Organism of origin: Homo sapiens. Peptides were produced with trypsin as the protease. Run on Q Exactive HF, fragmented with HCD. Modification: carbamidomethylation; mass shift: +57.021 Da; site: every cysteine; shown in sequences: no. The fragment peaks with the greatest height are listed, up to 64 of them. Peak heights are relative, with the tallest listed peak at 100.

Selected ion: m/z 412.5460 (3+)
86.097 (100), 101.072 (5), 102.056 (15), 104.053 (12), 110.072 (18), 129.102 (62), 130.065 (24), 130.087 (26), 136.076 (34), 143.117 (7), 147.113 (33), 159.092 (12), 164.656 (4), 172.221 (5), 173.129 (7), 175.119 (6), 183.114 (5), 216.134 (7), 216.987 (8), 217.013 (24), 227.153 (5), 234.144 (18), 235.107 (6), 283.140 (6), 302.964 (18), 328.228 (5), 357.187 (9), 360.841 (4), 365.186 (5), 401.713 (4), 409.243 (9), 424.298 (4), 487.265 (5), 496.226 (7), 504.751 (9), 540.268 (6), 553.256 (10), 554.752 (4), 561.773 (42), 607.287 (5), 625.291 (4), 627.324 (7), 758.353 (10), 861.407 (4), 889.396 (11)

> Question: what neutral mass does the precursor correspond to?
From (m/z − 1.00728) × 3 we get 1234.616 Da.

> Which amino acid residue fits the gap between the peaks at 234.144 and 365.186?
gap=131.042; residue=methionine (M); residue mass=131.040

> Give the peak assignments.
147.113: y1 +K; 234.144: y2 +S; 365.186: y3 +M; 496.226: y4 +M; 504.751: y8²⁺; 561.773: y9²⁺ +N; 129.102: y1-H2O; 130.087: y1-NH3; 216.134: y2-H2O; 553.256: y9-NH3²⁺; 86.097: immonium L/I; 101.072: immonium Q; 104.053: immonium M

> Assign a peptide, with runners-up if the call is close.
INQRLDMMSK - 99%

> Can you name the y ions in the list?
y1, y2, y3, y4, y8 and y9.